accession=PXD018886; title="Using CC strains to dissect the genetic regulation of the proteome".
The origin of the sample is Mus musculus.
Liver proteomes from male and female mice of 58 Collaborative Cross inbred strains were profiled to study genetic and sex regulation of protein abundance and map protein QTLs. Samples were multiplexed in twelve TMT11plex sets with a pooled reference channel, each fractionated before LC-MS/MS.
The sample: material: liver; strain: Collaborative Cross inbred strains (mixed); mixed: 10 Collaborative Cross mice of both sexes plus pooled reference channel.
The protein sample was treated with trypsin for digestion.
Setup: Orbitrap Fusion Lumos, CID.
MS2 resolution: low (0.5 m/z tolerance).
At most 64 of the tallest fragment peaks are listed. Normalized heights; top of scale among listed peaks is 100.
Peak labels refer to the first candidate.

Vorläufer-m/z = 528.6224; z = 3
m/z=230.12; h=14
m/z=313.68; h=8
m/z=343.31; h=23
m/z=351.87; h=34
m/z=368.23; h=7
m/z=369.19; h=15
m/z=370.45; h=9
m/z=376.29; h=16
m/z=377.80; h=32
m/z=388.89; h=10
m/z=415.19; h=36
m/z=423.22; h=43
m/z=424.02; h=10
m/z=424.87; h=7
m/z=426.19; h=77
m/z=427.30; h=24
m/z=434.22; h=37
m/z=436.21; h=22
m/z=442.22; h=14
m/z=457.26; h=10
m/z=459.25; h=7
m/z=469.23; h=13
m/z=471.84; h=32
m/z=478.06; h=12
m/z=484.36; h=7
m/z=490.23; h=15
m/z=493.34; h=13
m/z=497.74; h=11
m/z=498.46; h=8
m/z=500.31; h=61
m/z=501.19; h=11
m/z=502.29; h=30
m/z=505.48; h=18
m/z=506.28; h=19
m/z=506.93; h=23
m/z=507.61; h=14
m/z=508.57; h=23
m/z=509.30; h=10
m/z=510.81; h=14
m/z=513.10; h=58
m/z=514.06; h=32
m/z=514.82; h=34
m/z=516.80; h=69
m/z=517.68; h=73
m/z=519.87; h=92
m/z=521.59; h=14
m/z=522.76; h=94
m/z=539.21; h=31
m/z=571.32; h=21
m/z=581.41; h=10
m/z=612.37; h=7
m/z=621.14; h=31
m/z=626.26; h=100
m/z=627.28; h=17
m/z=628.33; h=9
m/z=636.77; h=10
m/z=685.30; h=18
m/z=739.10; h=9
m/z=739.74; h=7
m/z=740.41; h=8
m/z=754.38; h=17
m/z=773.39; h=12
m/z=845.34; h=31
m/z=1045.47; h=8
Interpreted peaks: y3 +GHR (369.19); y4 +G (426.19); y5 +L (539.21); y6 +S (626.26); y6++ (313.68); y7++ +L (370.45); y9++ +NC(+57.02) (507.61); b2 +(+229.16)-VL (442.22); b3 +E (571.32); b4 +N (685.30); b5 +C(+57.02) (845.34); b7 +LS (1045.47); b10++ +LGG (636.77); precursor-H2O+++ (522.76); y4 isotope (427.30); y6 isotope (627.28)
Likeliest peptide: (+229.16)-VLENC(+57.02)LSLGGHR
Conf.: almost certain
Mods: a TMT 6/10/11-plex tag on the N-terminus and carbamidomethylation on C5; Precursor error: +0.1 ppm; Intensity explained: 31%; From protein: WD repeat-containing protein 91 (Wdr91, Q7TMQ7); Protein positions: 701-712; Protein's organism: Mus musculus